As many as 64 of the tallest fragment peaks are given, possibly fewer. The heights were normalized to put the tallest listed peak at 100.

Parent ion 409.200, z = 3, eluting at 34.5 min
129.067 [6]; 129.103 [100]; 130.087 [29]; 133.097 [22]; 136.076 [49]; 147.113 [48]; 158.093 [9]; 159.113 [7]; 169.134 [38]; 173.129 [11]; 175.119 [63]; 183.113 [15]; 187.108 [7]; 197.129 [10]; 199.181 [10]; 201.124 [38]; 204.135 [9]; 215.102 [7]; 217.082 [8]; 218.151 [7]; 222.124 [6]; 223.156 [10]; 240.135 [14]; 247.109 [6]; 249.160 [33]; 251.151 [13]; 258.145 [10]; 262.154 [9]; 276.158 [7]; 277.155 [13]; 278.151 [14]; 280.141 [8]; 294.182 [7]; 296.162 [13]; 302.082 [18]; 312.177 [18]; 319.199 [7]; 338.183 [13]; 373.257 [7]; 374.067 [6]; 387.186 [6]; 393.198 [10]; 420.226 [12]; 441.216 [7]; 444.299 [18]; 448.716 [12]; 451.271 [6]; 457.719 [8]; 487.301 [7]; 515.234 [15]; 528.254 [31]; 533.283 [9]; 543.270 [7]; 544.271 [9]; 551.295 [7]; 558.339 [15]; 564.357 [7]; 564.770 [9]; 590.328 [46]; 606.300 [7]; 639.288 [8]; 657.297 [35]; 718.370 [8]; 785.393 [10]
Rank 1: PVDEKESEHR [near certain]
PTMs: none | Elemental formula: C50H80N16O20 | Calculated mass: 1224.5735 Da | Share of listed intensity explained: 28% | Cleavages seen: 9 of 9 | Peptide ends: one end was not made by the enzyme | Residues the ladder does not order: none
Peaks accounted for: y(1) = 175.119 | y(2) = 312.177 | y(3) = 441.216 | y(4) = 528.254 | y(5) = 657.297 | y(6) = 785.393 | y(6)^2 = 393.198 | y(7)^2 = 457.719 | y(8)^2 = 515.234 | y(9)^2 = 564.770 | b(2) = 197.129 | y(1)-NH3 = 158.093 | y(5)-H2O = 639.288 | y(7)-H2O^2 = 448.716 | a(2) = 169.134 | internal EKE = 387.186

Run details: Species of origin: Bombyx mori. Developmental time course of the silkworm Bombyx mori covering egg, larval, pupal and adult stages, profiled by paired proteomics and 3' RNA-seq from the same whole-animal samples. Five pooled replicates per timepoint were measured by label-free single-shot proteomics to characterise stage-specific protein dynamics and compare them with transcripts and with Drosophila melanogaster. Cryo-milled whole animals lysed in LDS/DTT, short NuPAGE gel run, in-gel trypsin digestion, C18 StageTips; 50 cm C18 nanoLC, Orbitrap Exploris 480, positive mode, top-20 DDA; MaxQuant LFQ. Protein digestion was performed with trypsin. MS2 spectra: HCD, acquired on Orbitrap Exploris 480.